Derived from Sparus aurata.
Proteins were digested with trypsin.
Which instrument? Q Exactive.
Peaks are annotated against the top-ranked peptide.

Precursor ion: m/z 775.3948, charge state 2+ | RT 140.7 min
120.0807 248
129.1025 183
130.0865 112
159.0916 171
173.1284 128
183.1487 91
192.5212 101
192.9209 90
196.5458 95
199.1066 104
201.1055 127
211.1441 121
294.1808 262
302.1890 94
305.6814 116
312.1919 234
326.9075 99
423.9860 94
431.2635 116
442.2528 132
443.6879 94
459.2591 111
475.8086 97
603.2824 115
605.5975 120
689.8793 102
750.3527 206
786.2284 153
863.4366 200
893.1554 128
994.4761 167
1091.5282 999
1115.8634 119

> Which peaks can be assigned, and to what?
603.2824: y6, 750.3527: y7, 863.4366: y8, 994.4761: y9, 1091.5282: y10, 199.1066: b2, 312.1919: b3, 459.2591: b4, 294.1808: b3-H2O, 431.2635: a4, 183.1487: internal-PL-CO, 211.1441: internal-PL, 120.0807: immonium F

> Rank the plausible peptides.
TPLFPMLFGGGQER (confidence 99%)